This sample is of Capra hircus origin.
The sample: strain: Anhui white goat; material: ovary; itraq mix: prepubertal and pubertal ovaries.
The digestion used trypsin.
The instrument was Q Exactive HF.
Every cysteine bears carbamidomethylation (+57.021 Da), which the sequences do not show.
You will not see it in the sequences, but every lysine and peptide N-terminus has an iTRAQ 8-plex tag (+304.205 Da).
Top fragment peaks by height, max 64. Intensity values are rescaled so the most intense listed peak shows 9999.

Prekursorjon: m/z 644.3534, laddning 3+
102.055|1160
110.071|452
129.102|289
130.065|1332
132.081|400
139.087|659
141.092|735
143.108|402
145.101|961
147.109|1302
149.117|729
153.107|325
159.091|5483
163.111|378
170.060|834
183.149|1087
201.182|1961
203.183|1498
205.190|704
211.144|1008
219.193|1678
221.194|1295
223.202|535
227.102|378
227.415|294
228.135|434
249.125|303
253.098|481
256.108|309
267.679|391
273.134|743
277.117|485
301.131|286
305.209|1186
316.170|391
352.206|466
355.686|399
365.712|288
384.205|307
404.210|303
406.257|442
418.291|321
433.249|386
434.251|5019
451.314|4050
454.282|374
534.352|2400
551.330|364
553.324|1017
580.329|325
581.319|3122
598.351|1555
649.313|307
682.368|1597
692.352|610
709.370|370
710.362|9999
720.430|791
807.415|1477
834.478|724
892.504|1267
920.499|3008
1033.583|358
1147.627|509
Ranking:
- EFEPLLNWM(ox)K: secure
Modified residues: oxidation on M9
Chemical formula: C76[13C]14H139N19[15N]2O23S
Monoisotopic mass: 1930.0484 Da
Mass error: -5.2 ppm
Bonds covered: 9 of 9
Species: Capra hircus
Observed mass: 1930.038 Da
Order not fixed by the main ion series: none
Fragment matches: 451.314: y1, 598.351: y2, 434.251: b1, 581.319: b2, 710.362: b3, 807.415: b4, 920.499: b5, 1033.583: b6, 1147.627: b7, 534.352: y2-CH4SO, 720.430: y3-CH4SO, 384.205: y3-NH3++, 834.478: y4-CH4SO, 692.352: b3-H2O, 406.257: a1, 553.324: a2, 682.368: a3, 892.504: a5, 183.149: internal PL-CO, 211.144: internal PL, 227.102: internal EP, 228.135: internal LN, 277.117: internal FE, 102.055: immonium E, 159.091: immonium W, 305.209: cleaved tag